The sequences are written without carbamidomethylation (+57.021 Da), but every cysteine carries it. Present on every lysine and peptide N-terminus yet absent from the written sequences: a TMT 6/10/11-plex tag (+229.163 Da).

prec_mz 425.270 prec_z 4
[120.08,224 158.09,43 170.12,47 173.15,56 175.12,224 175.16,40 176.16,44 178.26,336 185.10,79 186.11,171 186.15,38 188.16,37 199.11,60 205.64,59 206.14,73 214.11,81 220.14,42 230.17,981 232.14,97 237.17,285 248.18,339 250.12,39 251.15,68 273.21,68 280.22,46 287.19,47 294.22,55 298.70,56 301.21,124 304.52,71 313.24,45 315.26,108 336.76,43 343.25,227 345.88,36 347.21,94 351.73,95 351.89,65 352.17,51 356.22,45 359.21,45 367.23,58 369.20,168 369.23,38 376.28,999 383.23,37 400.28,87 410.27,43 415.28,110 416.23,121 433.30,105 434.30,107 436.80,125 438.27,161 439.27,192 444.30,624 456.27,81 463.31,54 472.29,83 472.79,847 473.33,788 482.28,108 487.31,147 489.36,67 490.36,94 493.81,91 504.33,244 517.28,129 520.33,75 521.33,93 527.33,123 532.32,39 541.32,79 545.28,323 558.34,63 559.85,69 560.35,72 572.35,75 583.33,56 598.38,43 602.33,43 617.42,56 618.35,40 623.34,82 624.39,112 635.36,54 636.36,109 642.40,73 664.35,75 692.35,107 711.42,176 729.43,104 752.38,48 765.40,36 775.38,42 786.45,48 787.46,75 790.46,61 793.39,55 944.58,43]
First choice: KLEDHLQK
ID confidence: confident
Other candidates: -
Modified residues: only the fixed ones; Explained intensity: 28%; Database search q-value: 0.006; Measured neutral mass: 1697.051 Da; Order taken from the database: L2-E3
Assignments: 376.28 = y(1), 504.33 = y(2), 617.42 = y(3), 294.22 = b(1) 2+, 415.28 = b(3) 2+, 944.58 = b(4), 472.79 = b(4) 2+, 541.32 = b(5) 2+, 487.31 = y(2)-NH3, 532.32 = b(5)-H2O 2+, 230.17 = intact tag
Probably mixed in: EGEFTLHGR, charge 3, m/z 425.56; its peaks: 175.12 = y(1), 232.14 = y(2), 369.20 = y(3), 416.23 = b(2), 482.28 = y(4), 545.28 = b(3), 583.33 = y(5), 692.35 = b(4), 793.39 = b(5)

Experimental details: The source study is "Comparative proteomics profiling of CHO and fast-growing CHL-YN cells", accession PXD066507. The sample is from Cricetulus griseus. Conditions of this sample: tmt channels: CHO-K1-IgG cells, CHL-YN-IgG cells, lung tissue (triplicates); fraction: 12. Protease: trypsin. Data were collected with HCD fragmentation on Orbitrap Fusion Lumos.